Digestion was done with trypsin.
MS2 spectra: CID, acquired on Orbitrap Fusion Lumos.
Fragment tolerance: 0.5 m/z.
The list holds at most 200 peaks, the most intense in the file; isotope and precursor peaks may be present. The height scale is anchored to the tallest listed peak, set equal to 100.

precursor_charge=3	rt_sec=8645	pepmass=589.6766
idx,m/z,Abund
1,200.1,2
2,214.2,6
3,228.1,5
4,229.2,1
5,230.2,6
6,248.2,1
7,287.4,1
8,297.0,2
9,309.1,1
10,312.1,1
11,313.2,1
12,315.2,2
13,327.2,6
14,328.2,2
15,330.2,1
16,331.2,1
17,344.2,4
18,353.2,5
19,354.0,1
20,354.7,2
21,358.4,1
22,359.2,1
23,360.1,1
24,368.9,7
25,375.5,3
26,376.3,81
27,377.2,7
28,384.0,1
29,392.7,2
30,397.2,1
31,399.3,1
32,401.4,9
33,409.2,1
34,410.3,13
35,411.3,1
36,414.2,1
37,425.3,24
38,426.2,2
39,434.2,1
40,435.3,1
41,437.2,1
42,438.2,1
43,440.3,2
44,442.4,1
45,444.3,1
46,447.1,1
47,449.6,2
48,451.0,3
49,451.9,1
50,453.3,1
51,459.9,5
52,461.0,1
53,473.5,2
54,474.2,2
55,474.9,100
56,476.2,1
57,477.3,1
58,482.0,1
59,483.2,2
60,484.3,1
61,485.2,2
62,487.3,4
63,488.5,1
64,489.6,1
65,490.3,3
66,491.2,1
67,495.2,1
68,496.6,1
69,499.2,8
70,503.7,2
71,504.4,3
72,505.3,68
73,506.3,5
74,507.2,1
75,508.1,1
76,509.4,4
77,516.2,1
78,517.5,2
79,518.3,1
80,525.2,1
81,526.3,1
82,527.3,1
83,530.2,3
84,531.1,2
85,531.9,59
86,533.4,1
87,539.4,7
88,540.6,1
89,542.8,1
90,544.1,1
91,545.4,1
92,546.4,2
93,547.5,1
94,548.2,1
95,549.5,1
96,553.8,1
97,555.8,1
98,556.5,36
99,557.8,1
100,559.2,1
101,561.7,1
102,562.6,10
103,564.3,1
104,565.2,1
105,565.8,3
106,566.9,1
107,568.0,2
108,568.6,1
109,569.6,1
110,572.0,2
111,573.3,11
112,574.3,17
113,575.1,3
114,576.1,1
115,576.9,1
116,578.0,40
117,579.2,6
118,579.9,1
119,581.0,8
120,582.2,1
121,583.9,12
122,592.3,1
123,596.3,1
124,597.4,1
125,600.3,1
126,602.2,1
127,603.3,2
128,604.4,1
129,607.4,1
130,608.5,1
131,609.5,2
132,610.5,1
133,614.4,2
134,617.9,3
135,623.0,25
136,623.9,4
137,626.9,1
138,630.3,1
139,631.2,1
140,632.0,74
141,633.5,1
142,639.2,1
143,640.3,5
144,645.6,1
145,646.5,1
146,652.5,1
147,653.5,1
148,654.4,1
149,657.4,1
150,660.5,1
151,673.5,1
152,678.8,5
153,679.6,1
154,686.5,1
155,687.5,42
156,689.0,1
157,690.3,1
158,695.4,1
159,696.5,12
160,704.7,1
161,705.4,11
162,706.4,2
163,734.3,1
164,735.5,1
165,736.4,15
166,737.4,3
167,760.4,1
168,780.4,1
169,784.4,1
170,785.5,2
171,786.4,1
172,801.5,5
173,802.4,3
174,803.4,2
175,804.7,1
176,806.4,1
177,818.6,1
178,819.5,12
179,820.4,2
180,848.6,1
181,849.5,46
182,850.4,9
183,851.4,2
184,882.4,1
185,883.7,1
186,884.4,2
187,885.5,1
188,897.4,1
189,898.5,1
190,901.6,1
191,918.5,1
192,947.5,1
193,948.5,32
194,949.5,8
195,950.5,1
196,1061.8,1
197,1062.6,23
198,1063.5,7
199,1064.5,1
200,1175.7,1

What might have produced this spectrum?
(tmt)-PM(ox)VYLVNLSEK(tmt)
Chance of being right: 0.99
Lower-ranked matches: none

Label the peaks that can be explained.
b1: 327.2
y4²⁺: 353.2
y1: 376.3
y1 iso1: 377.2
y5-H2O²⁺: 401.4
y5²⁺: 410.3
b5²⁺: 425.3
y6²⁺: 459.9
b2: 474.2
b6²⁺: 474.9
y2-H2O: 487.3
y2-H2O iso1: 488.5
y2: 505.3
y2 iso1: 506.3
b7²⁺: 531.9
b3: 573.3
y3-H2O: 574.3
y3-H2O iso1: 575.1
precursor-H2O³⁺: 583.9
b9-H2O²⁺: 623.0
b9²⁺: 632.0
b10-H2O²⁺: 687.5
b10²⁺: 696.5
y4: 705.4
y4 iso1: 706.4
b4: 736.4
b4 iso1: 737.4
y5-H2O: 801.5
y5: 819.5
y5 iso1: 820.4
b5: 849.5
b5 iso1: 850.4
b6: 948.5
b6 iso1: 949.5
b7: 1062.6
b7 iso1: 1063.5

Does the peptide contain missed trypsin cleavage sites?
No missed sites.